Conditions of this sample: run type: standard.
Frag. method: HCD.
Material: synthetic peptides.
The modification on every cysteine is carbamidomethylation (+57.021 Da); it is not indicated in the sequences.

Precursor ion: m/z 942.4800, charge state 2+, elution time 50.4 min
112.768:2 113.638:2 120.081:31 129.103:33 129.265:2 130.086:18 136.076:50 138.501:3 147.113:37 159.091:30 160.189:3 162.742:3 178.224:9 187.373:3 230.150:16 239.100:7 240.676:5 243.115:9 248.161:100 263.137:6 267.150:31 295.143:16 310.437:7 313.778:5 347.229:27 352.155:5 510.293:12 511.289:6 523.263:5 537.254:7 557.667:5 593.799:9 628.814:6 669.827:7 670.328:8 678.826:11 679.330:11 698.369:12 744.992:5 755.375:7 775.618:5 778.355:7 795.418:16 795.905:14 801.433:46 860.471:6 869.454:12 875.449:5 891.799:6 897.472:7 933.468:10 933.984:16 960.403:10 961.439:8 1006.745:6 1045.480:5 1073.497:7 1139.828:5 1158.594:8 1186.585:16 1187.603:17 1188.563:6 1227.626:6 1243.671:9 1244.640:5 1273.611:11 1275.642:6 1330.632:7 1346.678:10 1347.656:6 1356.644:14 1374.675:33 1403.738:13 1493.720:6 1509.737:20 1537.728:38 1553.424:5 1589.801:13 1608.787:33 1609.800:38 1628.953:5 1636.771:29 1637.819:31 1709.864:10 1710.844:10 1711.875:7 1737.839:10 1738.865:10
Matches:
1. FFWCYRLLSTYVTK | 99%
Modifications: only the fixed ones
Formula: C92H130N20O21S
Error: +0.8 ppm
Residues whose order the peaks leave open: C4-R6
Ions assigned:
120.081: immonium F
129.103: y1-H2O
130.086: y1-NH3
136.076: immonium Y
147.113: y1
159.091: immonium W
230.150: y2-H2O
248.161: y2
263.137: int. YV
267.150: a2
295.143: b2
347.229: y3
510.293: y4
537.254: b7²⁺
593.799: b8²⁺
678.826: b10-H2O²⁺
679.330: b10-NH3²⁺
698.369: y6
795.418: y12²⁺
933.468: precursor-H2O²⁺
933.984: precursor-NH3²⁺
960.403: b6
1073.497: b7
1158.594: a8
1186.585: b8
1273.611: b9
1346.678: a10
1356.644: b10-H2O
1374.675: b10
1403.738: y11
1509.737: a11
1537.728: b11
1589.801: y12
1636.771: b12
1737.839: b13